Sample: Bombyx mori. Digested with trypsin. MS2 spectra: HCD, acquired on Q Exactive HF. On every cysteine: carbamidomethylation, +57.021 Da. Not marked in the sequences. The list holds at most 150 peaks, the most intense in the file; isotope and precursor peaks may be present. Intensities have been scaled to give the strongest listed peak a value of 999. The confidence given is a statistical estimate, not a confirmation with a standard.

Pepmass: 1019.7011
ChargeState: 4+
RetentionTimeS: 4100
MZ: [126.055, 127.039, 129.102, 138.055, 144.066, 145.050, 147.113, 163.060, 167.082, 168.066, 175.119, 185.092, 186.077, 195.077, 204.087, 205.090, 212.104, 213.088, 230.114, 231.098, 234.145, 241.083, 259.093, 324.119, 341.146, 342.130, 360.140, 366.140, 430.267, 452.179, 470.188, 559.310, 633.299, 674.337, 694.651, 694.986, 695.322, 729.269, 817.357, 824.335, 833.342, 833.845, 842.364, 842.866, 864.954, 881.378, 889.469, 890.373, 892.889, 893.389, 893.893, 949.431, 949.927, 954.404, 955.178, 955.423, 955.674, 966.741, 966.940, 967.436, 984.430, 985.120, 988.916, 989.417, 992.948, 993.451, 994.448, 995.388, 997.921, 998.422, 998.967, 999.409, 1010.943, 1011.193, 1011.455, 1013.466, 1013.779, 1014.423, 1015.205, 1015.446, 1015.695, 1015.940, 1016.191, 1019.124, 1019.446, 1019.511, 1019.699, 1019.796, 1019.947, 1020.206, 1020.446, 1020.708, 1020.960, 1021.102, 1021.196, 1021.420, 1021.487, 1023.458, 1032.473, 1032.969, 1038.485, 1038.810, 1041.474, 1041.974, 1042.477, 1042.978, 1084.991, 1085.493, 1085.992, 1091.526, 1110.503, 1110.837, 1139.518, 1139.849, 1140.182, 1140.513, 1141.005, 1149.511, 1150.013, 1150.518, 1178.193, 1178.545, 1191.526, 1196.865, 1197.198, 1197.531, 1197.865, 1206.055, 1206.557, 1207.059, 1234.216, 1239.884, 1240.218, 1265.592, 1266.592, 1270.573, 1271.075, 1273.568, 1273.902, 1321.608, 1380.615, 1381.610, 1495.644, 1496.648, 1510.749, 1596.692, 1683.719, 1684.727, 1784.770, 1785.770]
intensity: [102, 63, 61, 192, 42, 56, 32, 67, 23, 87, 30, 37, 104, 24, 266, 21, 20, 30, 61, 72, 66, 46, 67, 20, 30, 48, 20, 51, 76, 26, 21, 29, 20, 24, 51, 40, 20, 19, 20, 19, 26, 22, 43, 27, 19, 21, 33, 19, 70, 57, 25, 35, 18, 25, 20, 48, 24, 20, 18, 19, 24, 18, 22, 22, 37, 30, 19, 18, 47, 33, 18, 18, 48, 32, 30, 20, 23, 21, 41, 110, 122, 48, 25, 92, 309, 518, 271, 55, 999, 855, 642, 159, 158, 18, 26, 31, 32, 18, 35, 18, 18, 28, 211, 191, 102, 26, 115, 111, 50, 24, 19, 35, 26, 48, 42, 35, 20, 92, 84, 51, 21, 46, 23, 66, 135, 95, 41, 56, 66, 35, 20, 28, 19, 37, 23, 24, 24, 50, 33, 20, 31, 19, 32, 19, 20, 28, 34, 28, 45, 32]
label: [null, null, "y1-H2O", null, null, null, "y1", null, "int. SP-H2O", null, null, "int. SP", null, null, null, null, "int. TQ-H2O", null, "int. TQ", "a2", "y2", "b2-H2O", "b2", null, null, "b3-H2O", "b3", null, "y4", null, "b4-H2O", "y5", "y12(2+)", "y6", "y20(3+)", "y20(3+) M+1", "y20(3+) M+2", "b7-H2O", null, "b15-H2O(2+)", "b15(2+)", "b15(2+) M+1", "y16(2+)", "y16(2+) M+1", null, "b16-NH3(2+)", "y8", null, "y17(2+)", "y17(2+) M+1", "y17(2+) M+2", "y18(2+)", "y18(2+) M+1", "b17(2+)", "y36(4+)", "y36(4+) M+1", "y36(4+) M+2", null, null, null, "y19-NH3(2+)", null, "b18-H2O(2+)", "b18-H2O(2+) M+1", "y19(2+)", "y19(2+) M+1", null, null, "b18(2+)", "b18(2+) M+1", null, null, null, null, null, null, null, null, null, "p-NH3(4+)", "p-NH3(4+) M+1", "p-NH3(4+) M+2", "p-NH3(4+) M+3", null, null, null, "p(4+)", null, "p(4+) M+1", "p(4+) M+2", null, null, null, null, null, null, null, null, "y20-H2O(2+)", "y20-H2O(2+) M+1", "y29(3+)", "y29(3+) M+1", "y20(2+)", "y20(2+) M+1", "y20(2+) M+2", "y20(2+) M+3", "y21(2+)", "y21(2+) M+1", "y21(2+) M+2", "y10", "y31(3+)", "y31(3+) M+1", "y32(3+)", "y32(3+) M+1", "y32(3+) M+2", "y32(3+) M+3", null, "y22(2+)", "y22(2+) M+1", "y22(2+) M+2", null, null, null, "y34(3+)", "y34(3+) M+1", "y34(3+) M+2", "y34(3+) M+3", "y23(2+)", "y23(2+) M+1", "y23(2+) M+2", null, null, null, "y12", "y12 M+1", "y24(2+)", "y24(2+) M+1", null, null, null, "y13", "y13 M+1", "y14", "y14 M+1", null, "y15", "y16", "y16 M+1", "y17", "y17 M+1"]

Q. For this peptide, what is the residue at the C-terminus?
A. K (lysine).

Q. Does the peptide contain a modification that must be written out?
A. No, there is none to report.

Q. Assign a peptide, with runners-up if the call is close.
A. EETQGDSSETENKTEIESPSITSTDDSSSDSKDEPVSK
Chance of being right: 0.99